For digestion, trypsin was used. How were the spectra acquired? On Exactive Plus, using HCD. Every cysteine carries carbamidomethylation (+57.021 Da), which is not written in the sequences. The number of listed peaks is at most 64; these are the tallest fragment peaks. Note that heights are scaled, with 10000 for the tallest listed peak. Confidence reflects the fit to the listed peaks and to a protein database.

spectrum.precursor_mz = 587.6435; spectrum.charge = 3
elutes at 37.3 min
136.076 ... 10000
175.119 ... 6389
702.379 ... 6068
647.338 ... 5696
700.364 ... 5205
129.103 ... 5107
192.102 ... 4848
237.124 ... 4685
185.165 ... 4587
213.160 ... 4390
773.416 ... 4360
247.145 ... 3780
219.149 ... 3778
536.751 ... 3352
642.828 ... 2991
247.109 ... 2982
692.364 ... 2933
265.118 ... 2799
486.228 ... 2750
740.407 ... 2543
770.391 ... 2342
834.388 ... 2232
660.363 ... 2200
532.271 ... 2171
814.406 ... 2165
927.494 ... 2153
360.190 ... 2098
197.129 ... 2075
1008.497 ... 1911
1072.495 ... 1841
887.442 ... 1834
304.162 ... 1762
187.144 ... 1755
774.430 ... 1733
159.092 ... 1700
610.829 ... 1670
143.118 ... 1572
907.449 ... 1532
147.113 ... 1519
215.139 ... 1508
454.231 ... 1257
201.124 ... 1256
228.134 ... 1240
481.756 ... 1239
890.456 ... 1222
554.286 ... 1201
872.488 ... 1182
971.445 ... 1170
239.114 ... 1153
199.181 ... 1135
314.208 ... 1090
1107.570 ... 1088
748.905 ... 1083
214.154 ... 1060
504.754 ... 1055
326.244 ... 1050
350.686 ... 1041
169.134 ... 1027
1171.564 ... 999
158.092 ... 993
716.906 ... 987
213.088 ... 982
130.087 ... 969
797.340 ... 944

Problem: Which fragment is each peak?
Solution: 175.119 [y1], 834.388 [y7], 971.445 [y8], 486.228 [y8(2+)], 1072.495 [y9], 536.751 [y9(2+)], 1171.564 [y10], 642.828 [y11(2+)], 692.364 [y12(2+)], 748.905 [y13(2+)], 265.118 [b2], 158.092 [y1-17], 770.391 [y7-64], 907.449 [y8-64], 454.231 [y8-64(2+)], 1008.497 [y9-64], 504.754 [y9-64(2+)], 1107.570 [y10-64], 610.829 [y11-64(2+)], 660.363 [y12-64(2+)], 716.906 [y13-64(2+)], 247.109 [b2-18], 360.190 [b3-18], 237.124 [a2], 314.208 [internal TIV], 326.244 [internal IVI], 136.076 [Imm-Y]

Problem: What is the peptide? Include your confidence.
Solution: YTIVIVTHNM[+15.9949]QQAAR, 99%

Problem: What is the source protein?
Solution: Phosphate import ATP-binding protein PstB (pstB, Q2RM86), residues 198 to 212; the same sequence is also encoded elsewhere (other genes: 1).

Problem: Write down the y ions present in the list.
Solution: y1, y7, y8, y9, y10, y11, y12 and y13.